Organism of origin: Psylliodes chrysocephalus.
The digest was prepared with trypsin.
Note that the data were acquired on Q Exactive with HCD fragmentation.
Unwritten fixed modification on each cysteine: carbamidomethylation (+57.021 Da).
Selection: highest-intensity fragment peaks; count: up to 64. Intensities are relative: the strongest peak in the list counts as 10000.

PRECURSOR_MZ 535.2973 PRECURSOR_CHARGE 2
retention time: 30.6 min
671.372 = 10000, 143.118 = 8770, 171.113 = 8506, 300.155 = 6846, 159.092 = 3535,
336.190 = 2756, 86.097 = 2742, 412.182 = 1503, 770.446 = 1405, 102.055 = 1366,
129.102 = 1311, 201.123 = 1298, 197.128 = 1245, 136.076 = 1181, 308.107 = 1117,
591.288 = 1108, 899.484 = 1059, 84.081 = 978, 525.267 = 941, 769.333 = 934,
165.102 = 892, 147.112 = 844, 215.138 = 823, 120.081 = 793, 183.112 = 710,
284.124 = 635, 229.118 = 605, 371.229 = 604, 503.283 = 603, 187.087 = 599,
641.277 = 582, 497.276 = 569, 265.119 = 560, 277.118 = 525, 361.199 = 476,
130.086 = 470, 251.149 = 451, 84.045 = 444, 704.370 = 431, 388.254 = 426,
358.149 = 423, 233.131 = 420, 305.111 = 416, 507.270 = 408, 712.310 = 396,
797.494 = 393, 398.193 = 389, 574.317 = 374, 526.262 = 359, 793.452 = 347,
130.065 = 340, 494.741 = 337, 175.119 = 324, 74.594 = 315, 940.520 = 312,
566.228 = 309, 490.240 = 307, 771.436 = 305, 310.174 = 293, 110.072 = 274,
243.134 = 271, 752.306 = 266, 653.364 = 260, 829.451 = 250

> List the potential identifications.
GIEVPADQLK, 0.99

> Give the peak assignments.
147.112 y1
388.254 y3
503.283 y4
574.317 y5
671.372 y6
336.190 y6++
770.446 y7
899.484 y8
171.113 b2
300.155 b3
129.102 y1-H2O
130.086 y1-NH3
371.229 y3-NH3
653.364 y6-H2O
143.118 a2
197.128 internal VP
201.123 internal EV-CO
215.138 internal IE-CO
229.118 internal EV
243.134 internal IE
284.124 internal PAD
412.182 internal PADQ
525.267 internal PADQL
84.045 immonium E-H2O
84.081 immonium K-NH3
86.097 immonium L/I
102.055 immonium E

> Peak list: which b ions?
b2 and b3.